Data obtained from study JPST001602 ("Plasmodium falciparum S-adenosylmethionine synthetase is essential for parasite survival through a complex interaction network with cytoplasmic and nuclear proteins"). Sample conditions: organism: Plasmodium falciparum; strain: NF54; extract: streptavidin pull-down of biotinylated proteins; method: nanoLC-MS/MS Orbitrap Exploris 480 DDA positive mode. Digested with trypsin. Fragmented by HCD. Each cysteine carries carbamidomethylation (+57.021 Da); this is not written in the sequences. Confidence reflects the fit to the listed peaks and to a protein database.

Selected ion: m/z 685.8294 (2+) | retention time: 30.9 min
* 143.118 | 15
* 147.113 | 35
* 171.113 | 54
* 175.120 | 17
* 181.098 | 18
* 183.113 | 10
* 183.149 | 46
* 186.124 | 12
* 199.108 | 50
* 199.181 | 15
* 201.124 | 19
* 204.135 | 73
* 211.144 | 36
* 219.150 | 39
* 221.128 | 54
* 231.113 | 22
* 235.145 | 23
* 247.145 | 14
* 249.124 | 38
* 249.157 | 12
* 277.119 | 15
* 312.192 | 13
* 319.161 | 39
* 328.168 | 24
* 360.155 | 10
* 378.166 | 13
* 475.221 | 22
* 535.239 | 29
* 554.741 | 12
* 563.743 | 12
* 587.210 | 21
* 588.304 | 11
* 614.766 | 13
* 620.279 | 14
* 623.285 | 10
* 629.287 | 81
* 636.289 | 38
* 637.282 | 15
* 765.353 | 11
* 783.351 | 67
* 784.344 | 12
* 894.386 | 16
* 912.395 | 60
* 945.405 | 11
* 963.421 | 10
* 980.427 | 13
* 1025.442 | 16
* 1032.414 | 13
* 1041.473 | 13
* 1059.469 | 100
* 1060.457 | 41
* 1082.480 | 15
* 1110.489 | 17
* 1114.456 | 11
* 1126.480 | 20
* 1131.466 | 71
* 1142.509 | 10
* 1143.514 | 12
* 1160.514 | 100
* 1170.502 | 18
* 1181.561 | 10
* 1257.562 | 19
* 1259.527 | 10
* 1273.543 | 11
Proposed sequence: LPTFEFTSEN(+0.98)GK 0.99
Chemical formula: C62H91N13O22
Mass error: +3.0 ppm
Intensity explained: 65%
Bonds covered: 10 of 11
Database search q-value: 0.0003
Interpreted peaks:
* 143.118 | 15 = unassigned
* 147.113 | 35 = y1
* 171.113 | 54 = PT-CO internal
* 175.120 | 17 = unassigned
* 181.098 | 18 = PT-H2O internal
* 183.113 | 10 = unassigned
* 183.149 | 46 = a2
* 186.124 | 12 = y2-H2O
* 199.108 | 50 = PT internal
* 199.181 | 15 = unassigned
* 201.124 | 19 = unassigned
* 204.135 | 73 = y2
* 211.144 | 36 = b2
* 219.150 | 39 = unassigned
* 221.128 | 54 = TF-CO internal
* 231.113 | 22 = TF-H2O internal
* 235.145 | 23 = unassigned
* 247.145 | 14 = unassigned
* 249.124 | 38 = TF internal
* 249.157 | 12 = unassigned
* 277.119 | 15 = FE internal
* 312.192 | 13 = b3
* 319.161 | 39 = y3
* 328.168 | 24 = unassigned
* 360.155 | 10 = TFE-H2O internal
* 378.166 | 13 = TFE internal
* 475.221 | 22 = PTFE internal
* 535.239 | 29 = y5
* 554.741 | 12 = unassigned
* 563.743 | 12 = unassigned
* 587.210 | 21 = unassigned
* 588.304 | 11 = b5
* 614.766 | 13 = unassigned
* 620.279 | 14 = y11-H2O²⁺
* 623.285 | 10 = unassigned
* 629.287 | 81 = y11²⁺
* 636.289 | 38 = y6
* 637.282 | 15 = unassigned
* 765.353 | 11 = unassigned
* 783.351 | 67 = y7
* 784.344 | 12 = unassigned
* 894.386 | 16 = y8-H2O
* 912.395 | 60 = y8
* 945.405 | 11 = unassigned
* 963.421 | 10 = unassigned
* 980.427 | 13 = unassigned
* 1025.442 | 16 = unassigned
* 1032.414 | 13 = unassigned
* 1041.473 | 13 = unassigned
* 1059.469 | 100 = y9
* 1060.457 | 41 = unassigned
* 1082.480 | 15 = unassigned
* 1110.489 | 17 = unassigned
* 1114.456 | 11 = unassigned
* 1126.480 | 20 = unassigned
* 1131.466 | 71 = unassigned
* 1142.509 | 10 = y10-H2O
* 1143.514 | 12 = y10-H2O iso1
* 1160.514 | 100 = y10
* 1170.502 | 18 = unassigned
* 1181.561 | 10 = unassigned
* 1257.562 | 19 = y11
* 1259.527 | 10 = unassigned
* 1273.543 | 11 = unassigned